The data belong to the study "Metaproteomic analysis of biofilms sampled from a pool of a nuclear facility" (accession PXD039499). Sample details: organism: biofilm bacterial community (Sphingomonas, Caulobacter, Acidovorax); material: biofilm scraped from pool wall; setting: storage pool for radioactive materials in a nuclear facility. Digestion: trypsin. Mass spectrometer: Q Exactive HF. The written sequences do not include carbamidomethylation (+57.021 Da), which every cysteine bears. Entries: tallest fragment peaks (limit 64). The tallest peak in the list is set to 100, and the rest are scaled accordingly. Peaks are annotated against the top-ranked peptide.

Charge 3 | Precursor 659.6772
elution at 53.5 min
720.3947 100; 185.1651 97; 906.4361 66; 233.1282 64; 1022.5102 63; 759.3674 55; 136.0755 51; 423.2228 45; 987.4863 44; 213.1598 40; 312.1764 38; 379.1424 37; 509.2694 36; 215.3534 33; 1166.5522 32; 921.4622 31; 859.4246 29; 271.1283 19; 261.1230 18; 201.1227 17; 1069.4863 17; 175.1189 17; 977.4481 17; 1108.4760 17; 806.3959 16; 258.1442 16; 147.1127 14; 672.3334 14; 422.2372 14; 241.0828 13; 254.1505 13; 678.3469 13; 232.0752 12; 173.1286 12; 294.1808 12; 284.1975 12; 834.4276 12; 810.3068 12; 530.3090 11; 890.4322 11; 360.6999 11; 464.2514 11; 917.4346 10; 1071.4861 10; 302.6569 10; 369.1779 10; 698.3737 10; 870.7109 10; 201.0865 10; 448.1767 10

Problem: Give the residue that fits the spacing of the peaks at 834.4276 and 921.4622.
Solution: Difference 87.0346, in line with serine (S) (residue mass 87.0320).

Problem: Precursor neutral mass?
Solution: Applying (m/z − 1.00728) × 3 yields 1976.010 Da.

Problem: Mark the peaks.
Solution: 147.1127 is y(1), 423.2228 is y(3), 312.1764 is y(5)^2+, 720.3947 is y(6), 360.6999 is y(6)^2+, 834.4276 is y(7), 921.4622 is y(8), 1022.5102 is y(9), 213.1598 is b(2), 284.1975 is b(3), 698.3737 is b(7), 258.1442 is y(2)-H2O, 185.1651 is a(2)

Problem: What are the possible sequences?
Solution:
1. LVAEDGLTGVTSNPSIFEK	confident, 99%